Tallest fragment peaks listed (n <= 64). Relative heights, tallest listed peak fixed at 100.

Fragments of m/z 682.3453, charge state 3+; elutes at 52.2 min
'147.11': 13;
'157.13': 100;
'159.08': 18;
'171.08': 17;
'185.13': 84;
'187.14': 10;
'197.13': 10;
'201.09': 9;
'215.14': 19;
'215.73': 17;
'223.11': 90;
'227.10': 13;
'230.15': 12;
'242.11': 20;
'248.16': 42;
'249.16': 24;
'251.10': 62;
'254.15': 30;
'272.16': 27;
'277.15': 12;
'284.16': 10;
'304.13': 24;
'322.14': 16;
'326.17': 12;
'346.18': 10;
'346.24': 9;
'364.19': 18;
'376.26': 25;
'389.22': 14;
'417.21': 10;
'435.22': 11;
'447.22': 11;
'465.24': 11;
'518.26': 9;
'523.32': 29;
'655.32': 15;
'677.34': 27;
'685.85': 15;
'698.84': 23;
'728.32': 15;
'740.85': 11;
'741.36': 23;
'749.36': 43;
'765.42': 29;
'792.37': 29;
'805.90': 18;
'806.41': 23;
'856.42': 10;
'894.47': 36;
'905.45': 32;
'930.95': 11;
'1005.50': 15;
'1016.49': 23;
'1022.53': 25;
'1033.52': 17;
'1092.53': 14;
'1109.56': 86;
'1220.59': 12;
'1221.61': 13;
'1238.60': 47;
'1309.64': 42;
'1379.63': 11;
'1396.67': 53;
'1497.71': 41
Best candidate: LASYLTSAESQENQFKTK [0.99]
PTMs: none | Formula: C89H141N23O32 | Precursor mass error: +1.4 ppm | Share of listed intensity explained: 76% | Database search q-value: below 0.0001 | From protein: Maltose/maltodextrin ABC transporter, sugar-binding protein MalX (malX, Q8DT28) | Protein positions: 314-331 | Protein's organism: Streptococcus mutans | Stretches of unproven order: L1-A2, N13-Q14
Fragment matches: 157.13 is a2+, 223.11 is int. SY-CO, 1109.56 is y9+, 185.13 is b2+, 251.10 is int. SY, 1396.67 is y12+, 1238.60 is y10+, 749.36 is y13++, 248.16 is y2+, 1309.64 is y11+, 1497.71 is y13+, 894.47 is y7+, 254.15 is b3-H2O+, 765.42 is y6+, 523.32 is y4+, 272.16 is b3+, 376.26 is y3+, 1022.53 is y8+, 249.16 is int. YL-CO, 698.84 is y12++, 806.41 is y14++ iso1, 215.14 is int. LT, 805.90 is y14++, 364.19 is int. SYL, 1005.50 is b10-H2O+, 655.32 is y11++, 1092.53 is y9-NH3+, 147.11 is y1+, 1220.59 is y10-H2O+, 277.15 is int. YL, 230.15 is y2-H2O+, 930.95 is y16++, 435.22 is b4+, 465.24 is int. SYLT, 740.85 is y13-NH3++, 1379.63 is y12-NH3+, 197.13 is int. LT-H2O, 417.21 is b4-H2O+, 346.18 is int. SYL-H2O, 187.14 is int. LT-CO, 201.09 is int. AE
Looks chimeric with: SAYKDYKPEVTAQVIQLDSEDKAK (4+, m/z 682.35): 159.08 is b2+, 322.14 is b3+, 346.24 is y3+, 677.34 is y6+, 728.32 is b6+, 792.37 is y7+, 856.42 is b7+, 905.45 is y8+, 1033.52 is y9+

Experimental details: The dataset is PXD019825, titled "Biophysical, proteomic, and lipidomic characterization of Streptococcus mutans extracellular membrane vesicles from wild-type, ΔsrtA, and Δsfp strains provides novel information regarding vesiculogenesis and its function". The biological source of the sample is Streptococcus mutans serotype C. Digestion was done with trypsin. The peptides were measured on Q Exactive HF.